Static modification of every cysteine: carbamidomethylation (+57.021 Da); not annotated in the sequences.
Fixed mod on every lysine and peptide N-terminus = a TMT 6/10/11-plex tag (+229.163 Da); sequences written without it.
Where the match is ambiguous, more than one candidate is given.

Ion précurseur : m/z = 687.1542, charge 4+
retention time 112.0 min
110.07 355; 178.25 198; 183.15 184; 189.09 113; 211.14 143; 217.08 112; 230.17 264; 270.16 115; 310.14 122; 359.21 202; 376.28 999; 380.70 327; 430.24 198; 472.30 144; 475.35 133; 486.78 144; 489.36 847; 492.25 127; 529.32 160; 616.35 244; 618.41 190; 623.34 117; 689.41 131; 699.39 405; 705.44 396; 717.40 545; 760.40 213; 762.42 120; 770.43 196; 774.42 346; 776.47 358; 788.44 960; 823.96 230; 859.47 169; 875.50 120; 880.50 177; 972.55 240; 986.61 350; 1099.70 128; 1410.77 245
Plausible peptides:
1. EIGSTAPPDISLHVLPIASELK	99%
Calculated mass: 2744.5730 Da | Precursor error: +5.4 ppm | Intensity explained: 80% | Bond coverage: 15 of 21 | Protein match: Serine-type D-Ala-D-Ala carboxypeptidase (Dhaf_1647, B8FPG8) | Protein positions: 312-333 | Organism: Desulfitobacterium hafniense
Peak assignments: 110.07 -> Imm-H; 183.15 -> int(LP-28); 189.09 -> int(ST); 211.14 -> int(LP); 217.08 -> int(SE); 230.17 -> tag ion; 310.14 -> int(PPD); 359.21 -> b1; 376.28 -> y1; 472.30 -> b2; 489.36 -> y2; 529.32 -> b3; 616.35 -> b4; 618.41 -> y3; 623.34 -> int(PPDISL); 689.41 -> a5; 699.39 -> b5-18; 705.44 -> y4; 717.40 -> b5; 770.43 -> b6-18; 774.42 -> b13^2+; 776.47 -> y5; 788.44 -> b6; 823.96 -> b14^2+; 880.50 -> b15^2+; 986.61 -> y7; 1099.70 -> y8; 1410.77 -> b12

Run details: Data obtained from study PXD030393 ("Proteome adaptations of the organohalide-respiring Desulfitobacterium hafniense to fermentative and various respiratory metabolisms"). The sample derives from Desulfitobacterium hafniense DCB-2. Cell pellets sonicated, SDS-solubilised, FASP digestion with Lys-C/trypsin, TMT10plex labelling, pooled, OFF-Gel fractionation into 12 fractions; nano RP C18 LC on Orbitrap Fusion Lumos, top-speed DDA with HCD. Sample conditions: strain: DCB-2; material: cells; extract: OFF-Gel peptide fraction; fraction: 02. The digest was prepared with trypsin. How were the spectra acquired? On Orbitrap Fusion Lumos, using HCD.